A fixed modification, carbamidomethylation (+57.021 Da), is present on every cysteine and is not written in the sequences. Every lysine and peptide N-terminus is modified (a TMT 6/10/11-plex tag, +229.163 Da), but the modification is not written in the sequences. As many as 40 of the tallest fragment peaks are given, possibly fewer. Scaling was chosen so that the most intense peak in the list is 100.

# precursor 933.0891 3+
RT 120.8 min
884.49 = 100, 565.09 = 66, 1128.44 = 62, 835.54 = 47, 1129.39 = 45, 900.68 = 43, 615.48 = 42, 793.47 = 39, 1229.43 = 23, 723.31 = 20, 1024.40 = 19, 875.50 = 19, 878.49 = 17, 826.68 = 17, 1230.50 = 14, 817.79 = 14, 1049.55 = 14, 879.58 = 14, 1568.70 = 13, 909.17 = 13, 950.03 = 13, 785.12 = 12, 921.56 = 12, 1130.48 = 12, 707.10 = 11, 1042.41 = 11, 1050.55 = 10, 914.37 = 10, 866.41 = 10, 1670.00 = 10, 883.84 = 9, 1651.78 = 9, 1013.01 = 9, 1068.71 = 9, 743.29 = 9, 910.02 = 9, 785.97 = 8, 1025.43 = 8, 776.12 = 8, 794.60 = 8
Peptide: SGTST[+79.9663]PTTPGSTAITPGT[+79.9663]PPSYSSR 40%; or SGTS[+79.9663]TPTTPGSTAITPGT[+79.9663]PPSYSSR 20%; or S[+79.9663]GTSTPTTPGSTAITPGT[+79.9663]PPSYSSR 10%; or SGT[+79.9663]STPTTPGSTAITPGT[+79.9663]PPSYSSR 10%
Protein match: Microtubule-associated protein 2 (Map2, P20357)
Taxon: Mus musculus
Fragment ions for the first candidate:
y10 2+: 565.09
y10: 1128.44
b15 2+: 835.54
y10 13C: 1129.39
p-H3PO4 3+: 900.68
y11 2+: 615.48
y7: 793.47
y11: 1229.43
b8-H2O: 1024.40
y17 2+: 878.49
y11 13C: 1230.50
b14: 1568.70
b14 2+: 785.12
y13 2+: 707.10
b8: 1042.41
b15: 1670.00
b16 2+: 883.84
b15-H2O: 1651.78
b5: 743.29
b8-H2O 13C: 1025.43
y7 13C: 794.60

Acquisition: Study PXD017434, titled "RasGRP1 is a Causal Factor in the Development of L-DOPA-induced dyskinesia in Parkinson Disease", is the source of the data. Sample species: Mus musculus. Conditions of this sample: material: striatum; treatment: L-DOPA; extract: phosphopeptide enrichment (Fe-NTA). The digest was prepared with trypsin. Measured on Orbitrap Fusion (CID). The fragment scans are low resolution (about ±0.5 m/z).